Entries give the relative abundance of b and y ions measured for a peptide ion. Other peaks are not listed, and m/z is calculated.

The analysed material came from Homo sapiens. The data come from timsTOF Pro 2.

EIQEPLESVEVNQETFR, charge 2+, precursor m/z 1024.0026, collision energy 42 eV
322.187 / 3205 "y2"
371.193 / 5385 "b3"
423.235 / 6410 "y3"
500.235 / 9999 "b4"
552.278 / 5385 "y4"
597.288 / 5385 "b5"
680.336 / 2693 "y5"
710.372 / 3205 "b6"
794.379 / 1410 "y6"
839.415 / 6025 "b7"
893.448 / 4614 "y7"
926.447 / 2949 "b8"
1022.490 / 8461 "y8"
1025.515 / 2949 "b9"
1121.559 / 2820 "y9"
1154.558 / 3845 "b10"
1208.591 / 6025 "y10"
1337.633 / 3974 "y11"
1547.770 / 1410 "y13"
1676.813 / 2820 "y14"

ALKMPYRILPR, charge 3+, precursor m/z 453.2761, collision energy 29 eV
272.172 / 2573 "y2"
327.724 / 3862 "y5^2"
444.264 / 2278 "b4"
457.782 / 6435 "y7^2"
487.286 / 4851 "b8^2"
498.340 / 2573 "y4"
523.302 / 9999 "y8^2"
587.350 / 7919 "y9^2"
643.892 / 6137 "y10^2"
654.441 / 2178 "y5"
914.557 / 2573 "y7"
1045.598 / 1485 "y8"

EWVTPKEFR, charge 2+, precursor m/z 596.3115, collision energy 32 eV
316.129 / 934 "b2"
322.187 / 2055 "y2"
415.198 / 1308 "b3"
451.230 / 3271 "y3"
579.325 / 2617 "y4"
676.378 / 9999 "y5"
777.425 / 4299 "y6"
870.436 / 2149 "b7"
876.494 / 3083 "y7"

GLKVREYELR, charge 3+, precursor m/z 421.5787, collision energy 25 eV
288.203 / 4062 "y2"
398.276 / 1116 "b4"
417.246 / 1520 "y3"
433.230 / 1615 "y6^2"
482.764 / 5580 "y7^2"
488.267 / 261 "b8^2"
546.812 / 9999 "y8^2"
580.309 / 261 "y4"
603.354 / 1211 "y9^2"
683.420 / 238 "b6"
709.352 / 1116 "y5"
975.526 / 333 "b8"

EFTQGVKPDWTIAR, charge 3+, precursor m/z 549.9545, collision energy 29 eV
359.240 / 1654 "y3"
429.727 / 1730 "y7^2"
444.235 / 3984 "b8^2"
460.288 / 4511 "y4"
493.775 / 6015 "y8^2"
571.819 / 3156 "y10^2"
646.367 / 3156 "y5"
662.314 / 977 "b6"
686.373 / 2106 "y12^2"
761.394 / 827 "y6"
858.447 / 9999 "y7"
887.462 / 2030 "b8"
986.542 / 1730 "y8"
1002.489 / 827 "b9"

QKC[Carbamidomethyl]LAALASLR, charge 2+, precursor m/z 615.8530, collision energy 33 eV
417.191 / 6923 "b3"
446.272 / 5844 "y4"
559.356 / 1692 "y5"
630.393 / 6616 "y6"
701.430 / 7074 "y7"
814.515 / 9999 "y8"
974.545 / 1692 "y9"

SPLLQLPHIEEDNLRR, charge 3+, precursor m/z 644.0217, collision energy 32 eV
298.176 / 5781 "b3"
522.775 / 9999 "y8^2"
539.319 / 6874 "b5"
558.347 / 8280 "y4"
591.305 / 8593 "y9^2"
639.831 / 6249 "y10^2"
696.373 / 6249 "y11^2"
743.880 / 8280 "b13^2"
760.402 / 8905 "y12^2"
802.417 / 4218 "y6"
816.944 / 6718 "y13^2"
873.487 / 2031 "y14^2"

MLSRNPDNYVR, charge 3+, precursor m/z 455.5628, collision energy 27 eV
274.187 / 1485 "y2"
382.190 / 4113 "y6^2"
407.697 / 3315 "b7^2"
437.251 / 2457 "y3"
488.265 / 3200 "b4"
517.262 / 4855 "y8^2"
551.294 / 1371 "y4"
560.778 / 9999 "y9^2"
595.785 / 685 "b10^2"
602.308 / 1999 "b5"
617.320 / 6171 "y10^2"
666.321 / 3886 "y5"
763.373 / 2229 "y6"
814.388 / 1714 "b7"
877.416 / 1485 "y7"

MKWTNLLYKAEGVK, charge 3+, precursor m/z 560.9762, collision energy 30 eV
246.181 / 5283 "y2"
303.203 / 2170 "y3"
432.245 / 5659 "y4"
446.222 / 2641 "b3"
454.266 / 2170 "y8^2"
503.282 / 9999 "y5"
510.808 / 3300 "y9^2"
567.830 / 2358 "y10^2"
589.823 / 2358 "b9^2"
618.353 / 5283 "y11^2"
631.377 / 4621 "y6"
661.313 / 2452 "b5"
711.393 / 6699 "y12^2"
775.440 / 1981 "y13^2"
794.441 / 1887 "y7"
907.525 / 5566 "y8"
1020.609 / 4340 "y9"
1050.544 / 6601 "b8"
1134.652 / 2358 "y10"
1235.699 / 1037 "y11"

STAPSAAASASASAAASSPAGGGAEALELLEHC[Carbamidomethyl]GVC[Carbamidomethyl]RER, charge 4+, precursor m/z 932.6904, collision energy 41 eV
304.162 / 8783 "y2"
460.263 / 8783 "y3"
515.246 / 3636 "b6"
586.283 / 1818 "b7"
601.761 / 3787 "y9^2"
620.293 / 1515 "y4"
657.320 / 3332 "b8"
744.352 / 3787 "b9"
779.367 / 1515 "y12^2"
935.949 / 7420 "y15^2"
971.467 / 8938 "y16^2"
999.978 / 6363 "y17^2"
1056.999 / 2271 "y19^2"
1092.518 / 1515 "y20^2"
1131.528 / 1818 "b14"
1141.044 / 9999 "y21^2"
1184.560 / 1818 "y22^2"
1202.565 / 1515 "b15"
1228.076 / 7575 "y23^2"
1263.595 / 3332 "y24^2"
1299.113 / 6212 "y25^2"
1428.683 / 3332 "y11"
1492.701 / 6061 "y30^2"

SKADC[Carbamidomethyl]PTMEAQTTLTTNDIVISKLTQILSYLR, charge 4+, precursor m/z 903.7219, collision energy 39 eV
288.203 / 4033 "y2"
380.668 / 2016 "b7^2"
446.189 / 1092 "b8^2"
510.710 / 9999 "b9^2"
538.298 / 2436 "y4"
546.228 / 5375 "b10^2"
562.229 / 4538 "b5"
610.258 / 5463 "b11^2"
617.880 / 2773 "y10^2"
651.382 / 2185 "y5"
660.782 / 8066 "b12^2"
661.396 / 3530 "y11^2"
711.305 / 4370 "b13^2"
760.329 / 2269 "b7"
764.466 / 4370 "y6"
767.472 / 4033 "y13^2"
824.014 / 1932 "y14^2"
881.527 / 5966 "y15^2"
891.370 / 840 "b8"
892.525 / 1848 "y7"
938.549 / 5546 "y16^2"
989.073 / 3025 "y17^2"
993.573 / 840 "y8"
1020.412 / 2101 "b9"
1039.596 / 3696 "y18^2"
1091.450 / 2185 "b10"
1096.138 / 4873 "y19^2"
1106.657 / 1681 "y9"
1146.662 / 1848 "y20^2"
1189.564 / 840 "b22^2"
1197.186 / 4453 "y21^2"
1219.508 / 2185 "b11"
1234.752 / 840 "y10"
1253.612 / 4118 "b23^2"
1261.215 / 2016 "y22^2"
1321.784 / 924 "y11"
1421.604 / 840 "b13"
1434.868 / 840 "y12"
1533.936 / 2522 "y13"
1663.354 / 2688 "y29^2"